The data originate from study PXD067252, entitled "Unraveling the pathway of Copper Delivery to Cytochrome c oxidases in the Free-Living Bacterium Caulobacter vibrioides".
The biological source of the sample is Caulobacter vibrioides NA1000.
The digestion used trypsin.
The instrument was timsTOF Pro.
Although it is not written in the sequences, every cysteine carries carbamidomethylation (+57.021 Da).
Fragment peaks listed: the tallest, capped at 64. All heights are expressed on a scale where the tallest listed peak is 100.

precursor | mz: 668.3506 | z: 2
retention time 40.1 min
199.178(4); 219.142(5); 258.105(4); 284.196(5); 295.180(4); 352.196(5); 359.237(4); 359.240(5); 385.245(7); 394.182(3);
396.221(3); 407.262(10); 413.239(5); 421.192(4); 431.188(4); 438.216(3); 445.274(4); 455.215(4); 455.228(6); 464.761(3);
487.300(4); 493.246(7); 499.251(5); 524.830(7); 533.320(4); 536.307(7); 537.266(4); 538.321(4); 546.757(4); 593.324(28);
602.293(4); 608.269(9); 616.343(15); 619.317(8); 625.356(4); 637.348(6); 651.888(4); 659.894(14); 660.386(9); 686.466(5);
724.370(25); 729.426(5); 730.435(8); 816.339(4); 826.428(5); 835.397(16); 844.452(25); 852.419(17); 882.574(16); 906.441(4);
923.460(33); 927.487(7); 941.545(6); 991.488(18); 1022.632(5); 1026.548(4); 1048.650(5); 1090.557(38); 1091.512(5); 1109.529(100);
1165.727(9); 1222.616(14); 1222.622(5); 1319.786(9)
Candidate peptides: {"LIGEAQMGELFK": "very strong"}
Molecular formula: C60H98N14O18S; Backbone bonds with an ion: 9 of 11; Taxon: Caulobacter vibrioides; Stretches of unproven order: L10-K12
Peak annotations:
199.178(4) a2; 219.142(5) n/a; 258.105(4) int GEA; 284.196(5) b3; 295.180(4) n/a; 352.196(5) n/a; 359.237(4) n/a; 359.240(5) n/a; 385.245(7) a4; 394.182(3) n/a;
396.221(3) n/a; 407.262(10) y3; 413.239(5) b4; 421.192(4) n/a; 431.188(4) n/a; 438.216(3) n/a; 445.274(4) n/a; 455.215(4) n/a; 455.228(6) n/a; 464.761(3) n/a;
487.300(4) n/a; 493.246(7) n/a; 499.251(5) n/a; 524.830(7) n/a; 533.320(4) n/a; 536.307(7) y4; 537.266(4) n/a; 538.321(4) n/a; 546.757(4) y10-NH3^2; 593.324(28) y5;
602.293(4) n/a; 608.269(9) n/a; 616.343(15) n/a; 619.317(8) n/a; 625.356(4) n/a; 637.348(6) n/a; 651.888(4) n/a; 659.894(14) n/a; 660.386(9) n/a; 686.466(5) n/a;
724.370(25) y6; 729.426(5) n/a; 730.435(8) n/a; 816.339(4) n/a; 826.428(5) n/a; 835.397(16) y7-NH3; 844.452(25) n/a; 852.419(17) y7; 882.574(16) n/a; 906.441(4) y8-NH3;
923.460(33) y8; 927.487(7) n/a; 941.545(6) n/a; 991.488(18) n/a; 1022.632(5) n/a; 1026.548(4) n/a; 1048.650(5) n/a; 1090.557(38) n/a; 1091.512(5) y10-H2O; 1109.529(100) y10;
1165.727(9) n/a; 1222.616(14) y11; 1222.622(5) n/a; 1319.786(9) n/a